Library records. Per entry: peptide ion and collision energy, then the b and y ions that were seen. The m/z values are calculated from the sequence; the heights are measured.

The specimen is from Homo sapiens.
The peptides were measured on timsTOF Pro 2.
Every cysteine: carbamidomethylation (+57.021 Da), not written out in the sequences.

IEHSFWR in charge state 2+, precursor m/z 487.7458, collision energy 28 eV
* 380.193: 27 (b3)
* 467.225: 21 (b4)
* 508.267: 24 (y3)
* 595.299: 100 (y4)
* 732.358: 45 (y5)
* 861.400: 12 (y6)

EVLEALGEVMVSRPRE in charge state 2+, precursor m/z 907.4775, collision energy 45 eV
* 401.214: 100 (y3)
* 644.347: 65 (y5)
* 655.366: 75 (b6)
* 712.388: 87 (b7)
* 841.430: 51 (b8)
* 940.499: 73 (b9)

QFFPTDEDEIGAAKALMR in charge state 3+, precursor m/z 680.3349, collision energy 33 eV
* 736.330: 81 (b6)
* 817.471: 60 (y8)
* 865.373: 65 (b7)
* 930.555: 71 (y9)
* 1109.442: 100 (b9)
* 1222.526: 58 (b10)

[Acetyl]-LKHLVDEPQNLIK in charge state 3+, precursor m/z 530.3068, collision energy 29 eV
* 356.721: 51 (y6²⁺)
* 374.721: 80 (b6²⁺)
* 421.256: 100 (b3)
* 439.243: 71 (b7²⁺)
* 534.340: 54 (b4)
* 615.382: 62 (y5)
* 633.408: 36 (b5)
* 712.435: 13 (y6)
* 748.435: 69 (b6)
* 877.478: 44 (b7)
* 956.505: 12 (y8)
* 1168.657: 63 (y10)